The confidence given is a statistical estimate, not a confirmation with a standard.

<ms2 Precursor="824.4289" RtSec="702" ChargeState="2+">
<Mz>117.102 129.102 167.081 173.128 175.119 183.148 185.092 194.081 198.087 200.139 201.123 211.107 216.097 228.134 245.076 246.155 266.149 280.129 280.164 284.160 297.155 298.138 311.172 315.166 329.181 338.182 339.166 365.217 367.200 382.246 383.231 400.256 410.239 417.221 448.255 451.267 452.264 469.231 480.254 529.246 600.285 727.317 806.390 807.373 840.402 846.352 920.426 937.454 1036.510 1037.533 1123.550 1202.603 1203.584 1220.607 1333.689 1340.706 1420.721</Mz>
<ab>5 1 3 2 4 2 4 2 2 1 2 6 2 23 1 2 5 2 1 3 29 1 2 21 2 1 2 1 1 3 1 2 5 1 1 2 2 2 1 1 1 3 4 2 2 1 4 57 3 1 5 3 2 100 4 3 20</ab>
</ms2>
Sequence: VQSLPSVPLSC(cam)AAYR
Match confidence: 99%
Other candidates: nothing close
Elemental formula: C72H118N20O22S
Calculated mass: 1646.8450 Da
Error: -1.1 ppm
Stretches of unproven order: V1-Q2, S6-V7, S10-C11
Marked peaks:
m/z 167.081: int(PS-H2O)
m/z 173.128: int(SL-CO)
m/z 175.119: y1
m/z 185.092: int(PS)
m/z 198.087: int(QS-H2O)
m/z 200.139: a2
m/z 201.123: int(SL)
m/z 211.107: b2-NH3
m/z 216.097: int(QS)
m/z 228.134: b2
m/z 266.149: int(PSV-H2O)
m/z 284.160: int(PSV)
m/z 297.155: b3-H2O
m/z 298.138: b3-NH3
m/z 311.172: int(QSL-H2O)
m/z 315.166: b3
m/z 329.181: int(QSL)
m/z 338.182: y2
m/z 410.239: b4-H2O
m/z 469.231: y8^2+
m/z 480.254: y4
m/z 529.246: int(PLSC(cam)A)
m/z 727.317: y6
m/z 840.402: y7
m/z 920.426: y8-NH3
m/z 937.454: y8
m/z 1123.550: y10
m/z 1202.603: y11-H2O
m/z 1203.584: y11-NH3
m/z 1220.607: y11
m/z 1333.689: y12
m/z 1420.721: y13

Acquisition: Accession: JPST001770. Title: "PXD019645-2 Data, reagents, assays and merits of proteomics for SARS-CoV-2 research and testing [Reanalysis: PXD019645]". The digest was prepared with trypsin. These spectra were measured on Orbitrap Fusion Lumos.